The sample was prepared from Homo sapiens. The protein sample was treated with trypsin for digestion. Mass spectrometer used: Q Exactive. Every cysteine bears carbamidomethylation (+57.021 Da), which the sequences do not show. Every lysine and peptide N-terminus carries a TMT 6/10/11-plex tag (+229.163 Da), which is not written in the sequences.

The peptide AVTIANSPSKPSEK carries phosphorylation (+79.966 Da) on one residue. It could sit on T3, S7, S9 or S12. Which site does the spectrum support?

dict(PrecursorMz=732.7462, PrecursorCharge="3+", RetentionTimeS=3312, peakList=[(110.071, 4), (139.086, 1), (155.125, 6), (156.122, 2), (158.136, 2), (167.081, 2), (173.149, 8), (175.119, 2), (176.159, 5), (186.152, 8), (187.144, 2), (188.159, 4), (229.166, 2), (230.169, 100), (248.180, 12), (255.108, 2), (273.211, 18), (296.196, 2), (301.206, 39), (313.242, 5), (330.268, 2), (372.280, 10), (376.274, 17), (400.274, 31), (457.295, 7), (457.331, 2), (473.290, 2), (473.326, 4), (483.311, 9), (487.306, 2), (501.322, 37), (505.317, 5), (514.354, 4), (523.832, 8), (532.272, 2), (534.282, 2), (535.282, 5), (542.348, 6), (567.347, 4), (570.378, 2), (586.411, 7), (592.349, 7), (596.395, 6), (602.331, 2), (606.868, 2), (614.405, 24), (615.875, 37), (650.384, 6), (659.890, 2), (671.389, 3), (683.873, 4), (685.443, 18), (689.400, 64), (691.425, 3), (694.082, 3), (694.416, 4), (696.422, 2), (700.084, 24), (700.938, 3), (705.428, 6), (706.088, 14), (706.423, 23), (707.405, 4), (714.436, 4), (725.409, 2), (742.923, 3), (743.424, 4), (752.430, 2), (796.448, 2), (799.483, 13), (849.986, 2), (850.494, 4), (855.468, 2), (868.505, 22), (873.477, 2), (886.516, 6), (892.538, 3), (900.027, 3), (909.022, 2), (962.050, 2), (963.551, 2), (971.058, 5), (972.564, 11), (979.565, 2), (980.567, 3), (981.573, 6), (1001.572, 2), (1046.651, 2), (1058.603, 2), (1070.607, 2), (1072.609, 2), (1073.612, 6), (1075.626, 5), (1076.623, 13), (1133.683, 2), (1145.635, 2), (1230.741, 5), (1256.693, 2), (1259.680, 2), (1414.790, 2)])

The modification must be on S7, not on S9, to fit y6++ at 567.347, y7++ at 615.875 and y7 at 1230.741. The fragment evidence, b3 at 501.322, b4 at 614.405 and b5 at 685.443, agrees with S7 but not with T3. S7 accounts for y5++ at 523.832, y7++ at 615.875 and y4 at 689.400, which S12 cannot do. site: S7 | peptide: AVTIANS(+79.97)PSKPSEK.

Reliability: almost certain
Assignments: 230.169 cleaved tag, 273.211 a1, 301.206 b1, 372.280 a2, 376.274 y1, 400.274 b2, 473.326 a3, 483.311 b3-H2O, 487.306 y2-H2O, 501.322 b3, 505.317 y2, 523.832 y5++, 542.348 internal PSK, 567.347 y6++, 586.411 a4, 592.349 y3, 596.395 b4-H2O, 606.868 y7-H2O++, 614.405 b4, 615.875 y7++, 650.384 y8-H3PO4++, 671.389 y4-H2O, 685.443 b5, 689.400 y4, 700.084 precursor-H3PO4+++, 705.428 b10-H3PO4++, 707.405 y9-H3PO4++, 742.923 y10-H3PO4++, 743.424 y10-H3PO4++ iso1, 799.483 b6, 849.986 y12-H3PO4++, 850.494 y12-H3PO4++ iso1, 868.505 b7-H3PO4, 1046.651 y5, 1133.683 y6, 1230.741 y7